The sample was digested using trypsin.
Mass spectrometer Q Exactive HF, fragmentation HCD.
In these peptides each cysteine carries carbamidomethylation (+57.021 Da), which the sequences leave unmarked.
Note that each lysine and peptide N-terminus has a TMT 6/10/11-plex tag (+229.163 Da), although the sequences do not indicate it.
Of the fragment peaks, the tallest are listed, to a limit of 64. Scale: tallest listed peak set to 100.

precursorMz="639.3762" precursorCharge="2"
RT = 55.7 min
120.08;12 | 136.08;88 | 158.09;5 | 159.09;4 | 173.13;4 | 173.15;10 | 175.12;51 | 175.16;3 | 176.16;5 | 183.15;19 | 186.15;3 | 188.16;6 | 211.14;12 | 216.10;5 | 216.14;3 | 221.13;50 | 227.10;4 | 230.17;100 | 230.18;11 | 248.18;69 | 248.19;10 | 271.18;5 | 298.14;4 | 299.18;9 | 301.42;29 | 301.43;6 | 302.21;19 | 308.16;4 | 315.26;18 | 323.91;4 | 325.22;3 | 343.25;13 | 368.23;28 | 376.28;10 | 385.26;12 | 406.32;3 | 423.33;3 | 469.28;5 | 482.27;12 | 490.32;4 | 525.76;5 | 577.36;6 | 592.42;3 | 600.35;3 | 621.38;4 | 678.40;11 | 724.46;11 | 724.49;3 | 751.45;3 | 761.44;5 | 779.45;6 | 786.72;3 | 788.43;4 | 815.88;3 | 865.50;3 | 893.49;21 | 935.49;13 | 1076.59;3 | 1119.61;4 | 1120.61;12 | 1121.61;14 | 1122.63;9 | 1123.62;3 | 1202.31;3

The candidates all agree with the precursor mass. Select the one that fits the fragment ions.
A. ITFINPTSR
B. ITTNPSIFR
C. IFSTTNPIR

C; IFSTTNPIR.

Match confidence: high
Ion assignments:
120.08	imm(F)
158.09	y1-NH3+
175.12	y1+
230.17	intact tag
271.18	y2-NH3+
315.26	a1+
343.25	b1+
368.23	y3-NH3+
385.26	y3+
482.27	y4-NH3+
490.32	b2+
577.36	b3+
600.35	y5+
678.40	b4+
751.45	a5+
761.44	b5-H2O+
779.45	b5+
788.43	y7+
865.50	a6+
893.49	b6+
935.49	y8+